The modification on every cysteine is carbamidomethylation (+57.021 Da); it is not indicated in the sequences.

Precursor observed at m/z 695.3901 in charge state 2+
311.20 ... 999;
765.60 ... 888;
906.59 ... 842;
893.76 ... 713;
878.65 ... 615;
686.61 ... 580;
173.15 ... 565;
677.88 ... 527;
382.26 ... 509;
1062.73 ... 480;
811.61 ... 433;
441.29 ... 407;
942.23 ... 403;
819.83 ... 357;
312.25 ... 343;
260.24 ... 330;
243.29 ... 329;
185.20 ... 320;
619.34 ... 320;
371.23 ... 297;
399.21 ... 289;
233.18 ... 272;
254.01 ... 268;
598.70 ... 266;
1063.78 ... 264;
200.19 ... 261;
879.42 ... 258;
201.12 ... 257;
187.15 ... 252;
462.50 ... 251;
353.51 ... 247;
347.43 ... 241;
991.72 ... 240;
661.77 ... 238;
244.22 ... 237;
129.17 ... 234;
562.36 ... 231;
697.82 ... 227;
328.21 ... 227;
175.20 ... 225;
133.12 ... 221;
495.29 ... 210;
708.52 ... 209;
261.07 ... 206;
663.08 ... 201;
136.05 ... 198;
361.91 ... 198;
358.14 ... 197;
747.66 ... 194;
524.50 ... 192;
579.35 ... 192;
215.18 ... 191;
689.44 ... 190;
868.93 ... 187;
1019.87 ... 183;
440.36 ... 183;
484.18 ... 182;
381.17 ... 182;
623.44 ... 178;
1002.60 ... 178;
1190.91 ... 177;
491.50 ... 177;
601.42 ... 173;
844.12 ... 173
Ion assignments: 347.43 y3 +TVK | 462.50 y4 +D | 708.52 y6 +FV | 765.60 y7 +G | 878.65 y8 +L | 991.72 y9 +L | 1062.73 y10 +A | 1190.91 y11 +Q | 200.19 b2 +QA | 328.21 b3 +Q | 399.21 b4 +A | 129.17 y1-H2O | 311.20 b3-NH3 | 381.17 b4-H2O | 382.26 b4-NH3 | 495.29 b5-NH3 | 811.61 b8-H2O | 371.23 a4 | 686.61 precursor-H2O^2+ | 1063.78 y10 isotope
Top candidate: QAQALLGFVDTVK
Chance of being right: 0.99
Mods: none; Formula: C63H104N16O19; Calculated mass: 1388.7664 Da; Precursor mass error: -0.5 ppm; Cleavages seen: 8 of 12; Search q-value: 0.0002; Source protein: Extracellular nuclease, putative (DR_B0067, Q9RZQ3); Location: 652-664; Protein's organism: Deinococcus radiodurans

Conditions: The sample analysed here came from Deinococcus radiodurans R1 = ATCC 13939 = DSM 20539. The sample: strain: R1 (ATCC 13939); material: whole-cell lysate; genotype: wild type; treatment: 8-oxoG-modified RNA bait; medium: TGY; time: harvested at OD600 0.8; extract: RNA affinity pull-down eluate. Digestion: trypsin. The fragmentation method was HCD. Fragment tolerance: 0.5 m/z.